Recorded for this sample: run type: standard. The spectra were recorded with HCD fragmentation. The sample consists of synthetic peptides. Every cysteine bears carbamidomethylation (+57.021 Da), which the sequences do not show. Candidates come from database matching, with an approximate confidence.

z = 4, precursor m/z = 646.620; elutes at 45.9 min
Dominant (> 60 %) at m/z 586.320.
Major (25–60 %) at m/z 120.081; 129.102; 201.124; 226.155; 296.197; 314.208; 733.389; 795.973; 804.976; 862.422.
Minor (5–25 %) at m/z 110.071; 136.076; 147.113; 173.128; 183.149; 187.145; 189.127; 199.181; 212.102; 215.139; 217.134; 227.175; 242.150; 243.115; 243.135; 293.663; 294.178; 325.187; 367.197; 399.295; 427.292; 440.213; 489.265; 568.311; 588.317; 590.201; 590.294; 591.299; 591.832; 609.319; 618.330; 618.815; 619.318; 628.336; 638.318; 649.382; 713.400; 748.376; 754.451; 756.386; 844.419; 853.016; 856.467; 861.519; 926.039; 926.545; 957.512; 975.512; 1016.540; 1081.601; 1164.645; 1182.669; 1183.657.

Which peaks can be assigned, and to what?
ion	m/z
imm. H	110.071
imm. F	120.081
y1-H2O	129.102
y1	147.113
a2	173.128
int LT-CO	187.145
int LL-CO	199.181
b2	201.124
int PN	212.102
int LT	215.139
int PK	226.155
int LL	227.175
int IE	243.135
y5²⁺	293.663
b3-H2O	296.197
b3	314.208
int PNL	325.187
y6²⁺	367.197
a4	399.295
b4	427.292
int PNLD	440.213
y4	489.265
y5-H2O	568.311
y5	586.320
b12²⁺	649.382
y6	733.389
b14²⁺	754.451
b15-H2O²⁺	795.973
b15²⁺	804.976
y7-H2O	844.419
b16-NH3²⁺	853.016
b16²⁺	861.519
y7	862.422
b17²⁺	926.039
b17²⁺ M+1	926.545
y8-H2O	957.512
y8	975.512
y21-NH3²⁺	1183.657

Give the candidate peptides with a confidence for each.
  ISLLPKPPKHDAPLTIEFPNLDK	very high

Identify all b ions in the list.
b2, b3, b4, b12, b14, b15, b16 and b17.

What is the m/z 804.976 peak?
Ion b15²⁺ is the peak at m/z 804.976: the first 15 residues (ISLLPKPPKHDAPLT), charge 2+.

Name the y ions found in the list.
y1, y4, y5, y6, y7 and y8.